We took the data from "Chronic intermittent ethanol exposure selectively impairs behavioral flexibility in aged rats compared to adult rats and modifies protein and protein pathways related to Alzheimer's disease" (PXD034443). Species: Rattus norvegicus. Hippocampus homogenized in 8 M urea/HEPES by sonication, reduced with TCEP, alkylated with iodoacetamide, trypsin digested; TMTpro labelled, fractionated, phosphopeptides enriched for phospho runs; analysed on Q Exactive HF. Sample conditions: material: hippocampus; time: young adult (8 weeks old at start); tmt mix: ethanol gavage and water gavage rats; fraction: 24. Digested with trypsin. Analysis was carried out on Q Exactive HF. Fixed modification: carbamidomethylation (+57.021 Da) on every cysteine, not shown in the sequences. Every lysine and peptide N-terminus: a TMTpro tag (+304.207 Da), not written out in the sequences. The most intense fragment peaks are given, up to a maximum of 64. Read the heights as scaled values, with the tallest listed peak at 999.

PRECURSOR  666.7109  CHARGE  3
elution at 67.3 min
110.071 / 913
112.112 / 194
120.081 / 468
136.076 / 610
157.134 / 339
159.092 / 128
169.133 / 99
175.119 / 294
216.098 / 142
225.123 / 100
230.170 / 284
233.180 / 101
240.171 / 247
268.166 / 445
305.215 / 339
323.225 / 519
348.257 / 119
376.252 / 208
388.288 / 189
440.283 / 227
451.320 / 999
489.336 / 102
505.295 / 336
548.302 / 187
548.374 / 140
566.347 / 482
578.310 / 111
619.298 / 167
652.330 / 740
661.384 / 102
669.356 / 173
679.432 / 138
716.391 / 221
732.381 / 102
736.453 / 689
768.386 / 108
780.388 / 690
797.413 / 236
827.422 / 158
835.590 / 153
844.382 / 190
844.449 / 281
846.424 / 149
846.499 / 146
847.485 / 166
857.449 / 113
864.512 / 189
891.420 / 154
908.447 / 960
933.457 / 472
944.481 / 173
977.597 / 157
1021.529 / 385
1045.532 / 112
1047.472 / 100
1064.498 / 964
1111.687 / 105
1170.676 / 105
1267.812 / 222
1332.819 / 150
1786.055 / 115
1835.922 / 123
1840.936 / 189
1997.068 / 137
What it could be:
#1 AEM(+15.99)QQILQGLDK: confident, 99%
Mods: oxidation on M3 | Elemental formula: C74[13C]14H150N18[15N]4O27S | Precursor error: -0.2 ppm | Backbone bonds with an ion: 11 of 11 | Source protein: Argininosuccinate lyase (Asl, P20673) | Protein positions: 58-69 | Order not shown by the fragments: none
Annotation:
mz,ion
305.22,intact tag
348.26,a1
376.25,b1
451.32,y1
505.30,b2
566.35,y2
652.33,b3
679.43,y3
716.39,b4-CH4SO
736.45,y4
780.39,b4
844.45,b5-CH4SO
846.50,y5-H2O
847.49,y5-NH3
864.51,y5
891.42,b5-NH3
908.45,b5
977.60,y6
1021.53,b6